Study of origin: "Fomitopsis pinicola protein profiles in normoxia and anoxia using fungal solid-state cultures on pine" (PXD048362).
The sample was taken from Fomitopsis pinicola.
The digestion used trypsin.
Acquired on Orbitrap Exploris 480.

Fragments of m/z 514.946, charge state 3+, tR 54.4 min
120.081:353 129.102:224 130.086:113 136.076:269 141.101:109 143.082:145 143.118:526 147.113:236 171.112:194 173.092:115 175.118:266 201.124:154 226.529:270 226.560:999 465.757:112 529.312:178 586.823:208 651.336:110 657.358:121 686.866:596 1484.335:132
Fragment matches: 175.12 (y1), 529.31 (y9²⁺), 586.82 (y10²⁺), 651.34 (y11²⁺), 686.87 (y12²⁺), 171.11 (b2), 143.12 (a2)
Call: GIAEDIETGRVNLR
Probability: 90%
Calculated mass: 1541.8162 Da
Matched intensity: 38%
Bonds covered: 5 of 13
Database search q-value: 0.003
Neutral mass: 1541.816 Da
Order not shown by the fragments: G1-I2, I6-L13